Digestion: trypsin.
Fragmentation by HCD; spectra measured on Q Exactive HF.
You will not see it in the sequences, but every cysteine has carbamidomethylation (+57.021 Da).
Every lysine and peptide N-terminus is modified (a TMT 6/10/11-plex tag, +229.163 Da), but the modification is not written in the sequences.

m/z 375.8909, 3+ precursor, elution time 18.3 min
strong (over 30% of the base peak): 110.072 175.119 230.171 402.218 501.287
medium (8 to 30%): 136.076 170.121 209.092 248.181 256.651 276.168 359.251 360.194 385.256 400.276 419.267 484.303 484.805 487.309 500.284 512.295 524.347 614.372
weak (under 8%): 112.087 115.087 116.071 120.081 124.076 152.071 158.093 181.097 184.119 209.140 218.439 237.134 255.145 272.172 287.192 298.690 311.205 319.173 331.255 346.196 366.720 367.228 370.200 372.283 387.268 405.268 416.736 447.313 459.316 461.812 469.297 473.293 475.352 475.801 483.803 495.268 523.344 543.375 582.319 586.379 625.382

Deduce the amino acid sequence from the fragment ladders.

Neutral mass 1124.651 Da (precursor m/z 375.8909, 3+).

Start at 19.018 (water plus a proton) and follow the y series from the C-terminus:
y1 175.119: +156.101 = R
y2 276.168: +101.049 = T
y4 512.295: +236.127 = a gap, perhaps H + V
y5 625.382: +113.087 = L/I
Gap from the last y ion to MH+: 500.28 = a gap, perhaps D + R, after taking off the terminal +229.16

b series, reading in from the N-terminus, initial value a proton (1.007):
b1 287.192: +286.185 = G with the terminal +229.16
b2 402.218: +115.026 = D
b3 501.287: +99.069 = V
b4 614.372: +113.085 = L/I

Reading, N- to C-terminus: GDVL<gap 236.127>TR (unresolved stretches are given as masses). I and L are not distinguished.

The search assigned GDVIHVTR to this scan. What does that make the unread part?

HV accounts for the 236.127 gap (calc. 236.127).
Calculated mass 1124.650 Da; observed 1124.651 Da.

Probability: 0.99
Peak identities:
- H immonium, 110.072
- R-NH3 immonium, 112.087
- y1-NH3, 158.093
- y1, 175.119
- int HV-CO, 209.140
- intact tag, 230.171
- int HV, 237.134
- y4++, 256.651
- y2, 276.168
- b1, 287.192
- b2, 402.218
- a3, 473.293
- y4-NH3, 495.268
- b3, 501.287
- y4, 512.295
- a4, 586.379
- b4, 614.372
- y5, 625.382